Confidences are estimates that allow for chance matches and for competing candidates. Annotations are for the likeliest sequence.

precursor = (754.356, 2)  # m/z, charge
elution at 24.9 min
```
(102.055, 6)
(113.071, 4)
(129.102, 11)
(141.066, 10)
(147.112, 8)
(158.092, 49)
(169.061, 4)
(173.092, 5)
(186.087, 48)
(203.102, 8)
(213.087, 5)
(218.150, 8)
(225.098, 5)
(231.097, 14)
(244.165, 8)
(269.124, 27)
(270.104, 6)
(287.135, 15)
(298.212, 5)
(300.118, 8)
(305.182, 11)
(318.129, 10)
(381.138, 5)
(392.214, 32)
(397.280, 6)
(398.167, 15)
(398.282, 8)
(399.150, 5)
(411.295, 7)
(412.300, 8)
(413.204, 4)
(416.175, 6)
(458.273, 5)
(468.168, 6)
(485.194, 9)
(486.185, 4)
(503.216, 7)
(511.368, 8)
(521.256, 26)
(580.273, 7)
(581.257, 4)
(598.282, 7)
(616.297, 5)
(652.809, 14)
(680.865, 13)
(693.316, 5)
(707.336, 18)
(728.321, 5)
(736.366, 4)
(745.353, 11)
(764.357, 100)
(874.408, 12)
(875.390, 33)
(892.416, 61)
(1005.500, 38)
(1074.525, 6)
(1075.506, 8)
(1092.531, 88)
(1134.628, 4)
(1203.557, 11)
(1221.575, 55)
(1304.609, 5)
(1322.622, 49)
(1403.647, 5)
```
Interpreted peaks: 102.06 Imm-E; 129.10 y1-H2O+; 147.11 y1+; 158.09 a2+; 169.06 b2-NH3+; 173.09 AT internal; 186.09 b2+; 203.10 TE-CO internal; 213.09 TE-H2O internal; 218.15 y2+; 231.10 TE internal; 269.12 b3-H2O+; 287.14 b3+; 300.12 TES-H2O internal; 305.18 y3+; 318.13 TES internal; 392.21 y4+; 398.17 b4-H2O+; 399.15 b4-NH3+; 416.18 b4+; 485.19 b5-H2O+; 486.19 b5-NH3+; 521.26 y5+; 598.28 b6-H2O+; 616.30 b6+; 652.81 y12-H2O++; 707.34 y6+; 745.35 prec-H2O++; 764.36 y7+; 874.41 y8-H2O+; 875.39 y8-NH3+; 892.42 y8+; 1005.50 y9+; 1074.53 y10-H2O+; 1075.51 y10-NH3+; 1092.53 y10+; 1203.56 y11-H2O+; 1221.58 y11+; 1304.61 y12-H2O+; 1322.62 y12+
Plausible peptides:
1) NATESLQGWESSAK | high, 99%
Mods: none
Molecular formula: C63H98N18O25
Calculated monoisotopic mass: 1506.6951 Da
Cleavages seen: 12 of 13
Source protein: LamG domain-containing protein (Amuc_1989, B2UNT4)
Protein's organism: Akkermansia muciniphila
Precursor neutral mass: 1506.697 Da
Order taken from the database: N1-A2

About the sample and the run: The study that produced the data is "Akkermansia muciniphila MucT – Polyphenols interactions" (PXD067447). Taxon: Akkermansia muciniphila ATCC BAA-835. Sample conditions: strain: MucT (ATCC BAA-835); material: cells; medium: basal medium; treatment: vehicle control; time: 12 h. Digestion enzyme: trypsin. Spectra were acquired by HCD fragmentation; the instrument was Orbitrap Exploris 480.